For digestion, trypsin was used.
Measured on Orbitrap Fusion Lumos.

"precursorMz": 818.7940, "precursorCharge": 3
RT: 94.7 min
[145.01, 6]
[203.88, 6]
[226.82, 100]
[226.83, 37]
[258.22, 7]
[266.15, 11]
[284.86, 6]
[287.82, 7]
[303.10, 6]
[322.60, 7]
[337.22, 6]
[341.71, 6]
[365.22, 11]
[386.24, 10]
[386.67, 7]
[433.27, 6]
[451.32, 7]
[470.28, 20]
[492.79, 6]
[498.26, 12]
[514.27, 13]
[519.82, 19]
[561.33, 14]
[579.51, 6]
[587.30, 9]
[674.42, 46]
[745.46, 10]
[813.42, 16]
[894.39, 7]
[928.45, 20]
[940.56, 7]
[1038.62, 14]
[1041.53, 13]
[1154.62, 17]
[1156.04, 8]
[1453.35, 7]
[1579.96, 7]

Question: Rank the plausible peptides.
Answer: [TMTpro]-QQLPPAVYVLIDAIDTTHR
How sure: 99%
Next best: -

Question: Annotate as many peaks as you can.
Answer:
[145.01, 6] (?)
[203.88, 6] (?)
[226.82, 100] (?)
[226.83, 37] (?)
[258.22, 7] (?)
[266.15, 11] (internal PPA)
[284.86, 6] (?)
[287.82, 7] (?)
[303.10, 6] (?)
[322.60, 7] (?)
[337.22, 6] (?)
[341.71, 6] (?)
[365.22, 11] (internal PPAV)
[386.24, 10] (?)
[386.67, 7] (?)
[433.27, 6] (b1)
[451.32, 7] (?)
[470.28, 20] (?)
[492.79, 6] (?)
[498.26, 12] (?)
[514.27, 13] (y4)
[519.82, 19] (?)
[561.33, 14] (b2)
[579.51, 6] (?)
[587.30, 9] (?)
[674.42, 46] (b3)
[745.46, 10] (?)
[813.42, 16] (y7)
[894.39, 7] (?)
[928.45, 20] (y8)
[940.56, 7] (?)
[1038.62, 14] (b7)
[1041.53, 13] (y9)
[1154.62, 17] (y10)
[1156.04, 8] (?)
[1453.35, 7] (?)
[1579.96, 7] (?)

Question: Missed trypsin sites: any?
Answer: Zero.

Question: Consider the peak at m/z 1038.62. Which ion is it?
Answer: m/z: 1038.62 | Ion: b7 | Description: the first 7 residues (QQLPPAV), charge 1+

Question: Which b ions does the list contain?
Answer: b1, b2, b3 and b7.

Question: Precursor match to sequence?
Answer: The m/z should be 818.7940 in theory, so the error is -0.1 ppm.